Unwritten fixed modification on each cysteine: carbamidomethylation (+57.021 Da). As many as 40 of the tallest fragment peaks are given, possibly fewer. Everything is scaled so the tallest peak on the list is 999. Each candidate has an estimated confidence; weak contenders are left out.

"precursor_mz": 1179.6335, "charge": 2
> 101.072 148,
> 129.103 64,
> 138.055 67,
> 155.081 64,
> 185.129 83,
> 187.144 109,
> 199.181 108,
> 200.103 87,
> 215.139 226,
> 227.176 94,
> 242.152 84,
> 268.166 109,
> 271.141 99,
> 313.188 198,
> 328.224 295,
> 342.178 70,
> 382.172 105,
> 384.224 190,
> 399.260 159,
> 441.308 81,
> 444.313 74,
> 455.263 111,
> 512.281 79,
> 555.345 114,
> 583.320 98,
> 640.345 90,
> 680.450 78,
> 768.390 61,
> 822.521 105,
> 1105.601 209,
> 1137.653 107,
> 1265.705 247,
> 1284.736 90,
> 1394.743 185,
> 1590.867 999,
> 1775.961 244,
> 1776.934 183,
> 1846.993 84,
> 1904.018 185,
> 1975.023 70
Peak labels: y4 = 399.260; y8 = 822.521; y10 = 1137.653; y12 = 1265.705; y13 = 1394.743; y15 = 1590.867; y17 = 1775.961; y18 = 1846.993; y19 = 1904.018; y20 = 1975.023; b2 = 185.129; b3 = 313.188; b4 = 384.224; b5 = 455.263; b6 = 512.281; b7 = 583.320; b8 = 640.345; b9 = 768.390; y2-H2O = 227.176; internal-PG = 155.081; internal-QA = 200.103; internal-LQ = 242.152; internal-PGL = 268.166; internal-QAA = 271.141; imm Q = 101.072
Peptide call: ALQAAGAGQPVEGAWERPGLPGLL
Estimated confidence: 0.99
Other candidates: n/a
Molecular formula: C106H168N30O31
Calculated monoisotopic mass: 2357.2492 Da
Precursor mass error: +1.4 ppm
Intensity explained: 68%

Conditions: Species of origin: Homo sapiens. Sample details: material: liver tissue; method: LC-MS/MS, Q Exactive HF. Fragmentation used: HCD.